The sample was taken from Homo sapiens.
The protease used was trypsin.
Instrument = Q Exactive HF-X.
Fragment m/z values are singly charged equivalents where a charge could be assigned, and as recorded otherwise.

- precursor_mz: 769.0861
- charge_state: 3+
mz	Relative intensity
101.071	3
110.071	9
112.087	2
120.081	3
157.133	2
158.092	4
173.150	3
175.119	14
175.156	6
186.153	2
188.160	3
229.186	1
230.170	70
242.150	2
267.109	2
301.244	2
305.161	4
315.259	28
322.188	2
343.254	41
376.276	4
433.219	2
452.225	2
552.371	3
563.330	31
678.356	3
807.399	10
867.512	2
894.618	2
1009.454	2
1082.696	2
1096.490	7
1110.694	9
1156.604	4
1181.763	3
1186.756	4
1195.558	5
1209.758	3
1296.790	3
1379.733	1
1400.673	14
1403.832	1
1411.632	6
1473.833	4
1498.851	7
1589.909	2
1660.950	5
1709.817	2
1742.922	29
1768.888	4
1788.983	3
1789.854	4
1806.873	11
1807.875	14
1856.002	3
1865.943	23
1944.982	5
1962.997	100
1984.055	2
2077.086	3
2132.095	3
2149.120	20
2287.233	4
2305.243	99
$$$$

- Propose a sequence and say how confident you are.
  - (tmt)-LPPK(tmt)SEVSSDEDIQFR | high, 99%

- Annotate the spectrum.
  y1 175.119, y2 322.188, y4 563.330, y5 678.356, y6 807.399, y8 1009.454, y9 1096.490, y10 1195.558, y12 1411.632, y13 1768.888, y14 1865.943, y15 1962.997, b1 343.254, b4 894.618, b6 1110.694, b7 1209.758, b8 1296.790, b10 1498.851, b12 1742.922, b13 1856.002, b14 1984.055, y1-NH3 158.092, y2-NH3 305.161, y3-NH3 433.219, y15-H2O 1944.982, a1 315.259, a6 1082.696, a7 1181.763, precursor 2305.243, int(IQ) 242.150, int(PPK(tmt)) 552.371, int(PPK(tmt)SEV) 867.512, Q immonium 101.071, R-NH3 immonium 112.087, F immonium 120.081, whole tag 230.170